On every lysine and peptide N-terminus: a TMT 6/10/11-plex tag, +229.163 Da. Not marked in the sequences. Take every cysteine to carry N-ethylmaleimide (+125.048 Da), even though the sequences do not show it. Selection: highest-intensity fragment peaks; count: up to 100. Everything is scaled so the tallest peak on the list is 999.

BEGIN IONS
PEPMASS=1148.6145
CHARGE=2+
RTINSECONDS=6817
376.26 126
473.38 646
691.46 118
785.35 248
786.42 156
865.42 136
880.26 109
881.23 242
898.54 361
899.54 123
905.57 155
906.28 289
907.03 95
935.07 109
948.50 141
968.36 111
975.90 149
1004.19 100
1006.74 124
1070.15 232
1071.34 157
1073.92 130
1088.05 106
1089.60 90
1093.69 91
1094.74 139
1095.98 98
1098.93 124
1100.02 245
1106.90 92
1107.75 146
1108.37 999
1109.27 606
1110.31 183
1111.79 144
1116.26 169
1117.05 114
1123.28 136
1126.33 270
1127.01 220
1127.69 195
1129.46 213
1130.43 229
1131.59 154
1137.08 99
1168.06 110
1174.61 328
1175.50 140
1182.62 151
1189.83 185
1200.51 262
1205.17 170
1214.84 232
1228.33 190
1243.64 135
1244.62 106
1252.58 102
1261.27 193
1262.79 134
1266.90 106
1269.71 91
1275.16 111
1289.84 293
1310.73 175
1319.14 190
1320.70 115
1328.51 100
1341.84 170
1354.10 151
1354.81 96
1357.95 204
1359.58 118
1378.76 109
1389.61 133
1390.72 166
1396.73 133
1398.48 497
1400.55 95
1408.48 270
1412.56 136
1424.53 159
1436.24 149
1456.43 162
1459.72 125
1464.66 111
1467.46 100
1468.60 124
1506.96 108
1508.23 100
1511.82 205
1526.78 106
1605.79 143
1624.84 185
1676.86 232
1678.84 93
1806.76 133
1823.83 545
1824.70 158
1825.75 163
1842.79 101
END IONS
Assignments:
m/z 376.26: y1 +K
m/z 473.38: y2 +P
m/z 691.46: y4 +AF
m/z 1398.48: y9
m/z 1511.82: y10 +I
m/z 1624.84: y11 +L
m/z 785.35: b4
m/z 898.54: b5 +I
m/z 1289.84: b7 +CY
m/z 1390.72: b8 +T
m/z 1605.79: b10 +TN
m/z 1676.86: b11 +A
m/z 1823.83: b12 +F
m/z 1108.37: b6-18
m/z 786.42: b4 M+1
m/z 899.54: b5 M+1
m/z 1109.27: b6-18 M+1
m/z 1824.70: b12 M+1
Matches:
#1 TCLLICYTTNAFPK (confidence 0.99)
Mods: only the fixed ones | Formula: C100[13C]8H168N20[15N]2O28S2 | Error: +4.2 ppm | Intensity explained: 32% | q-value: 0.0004 | From protein: Rho-related GTP-binding protein RhoG (Rhog, P84096) | Protein positions: 17-30 | Species: Mus musculus | Measured neutral mass: 2295.214 Da | Order taken from the database: T1-L3, C6-Y7, T9-N10

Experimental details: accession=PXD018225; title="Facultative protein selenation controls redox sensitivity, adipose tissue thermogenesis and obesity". The biological material was derived from Mus musculus. Proteins were digested with trypsin. Run on LTQ Orbitrap Velos, fragmented with CID. Fragment m/z values are accurate only to about 0.5.